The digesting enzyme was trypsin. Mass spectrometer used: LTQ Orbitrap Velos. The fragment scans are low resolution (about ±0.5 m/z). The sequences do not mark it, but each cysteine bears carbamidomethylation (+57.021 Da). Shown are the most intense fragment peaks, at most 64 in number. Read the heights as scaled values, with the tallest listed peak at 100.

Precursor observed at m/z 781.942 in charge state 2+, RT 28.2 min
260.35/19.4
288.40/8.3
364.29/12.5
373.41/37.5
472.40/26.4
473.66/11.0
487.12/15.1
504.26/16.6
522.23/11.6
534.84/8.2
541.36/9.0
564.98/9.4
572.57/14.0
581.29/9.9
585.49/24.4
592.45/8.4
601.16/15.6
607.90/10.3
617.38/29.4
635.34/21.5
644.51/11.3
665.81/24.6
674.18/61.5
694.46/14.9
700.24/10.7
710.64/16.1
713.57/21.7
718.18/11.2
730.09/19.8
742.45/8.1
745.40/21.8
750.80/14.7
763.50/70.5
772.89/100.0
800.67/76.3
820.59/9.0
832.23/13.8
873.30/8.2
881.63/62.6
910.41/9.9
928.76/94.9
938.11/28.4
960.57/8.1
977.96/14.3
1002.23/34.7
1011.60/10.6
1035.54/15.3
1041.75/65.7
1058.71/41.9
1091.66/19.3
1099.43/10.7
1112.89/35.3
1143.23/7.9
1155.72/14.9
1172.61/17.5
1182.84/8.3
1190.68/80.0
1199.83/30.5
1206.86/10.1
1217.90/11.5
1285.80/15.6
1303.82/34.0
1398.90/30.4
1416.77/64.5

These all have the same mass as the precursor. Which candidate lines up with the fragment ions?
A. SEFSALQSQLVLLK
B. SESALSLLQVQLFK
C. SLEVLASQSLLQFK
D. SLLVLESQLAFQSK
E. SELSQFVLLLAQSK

Chosen: A (SEFSALQSQLVLLK). Matches (b and y ions) = 20 for A, 3 for B, 4 for C, 2 for D and 4 for E.

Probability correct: 99%
Fragment matches: 260.35 (y(2)) | 364.29 (b(3)) | 373.41 (y(3)) | 472.40 (y(4)) | 504.26 (b(5)-H2O) | 522.23 (b(5)) | 585.49 (y(5)) | 617.38 (b(6)-H2O) | 635.34 (b(6)) | 674.18 (y(12)++) | 713.57 (y(6)) | 745.40 (b(7)-H2O) | 763.50 (b(7)) | 772.89 (prec-H2O++) | 800.67 (y(7)) | 928.76 (y(8)) | 960.57 (b(9)-H2O) | 1041.75 (y(9)) | 1091.66 (b(10)) | 1112.89 (y(10)) | 1172.61 (b(11)-H2O) | 1190.68 (b(11)) | 1199.83 (y(11)) | 1285.80 (b(12)-H2O) | 1303.82 (b(12)) | 1398.90 (b(13)-H2O) | 1416.77 (b(13))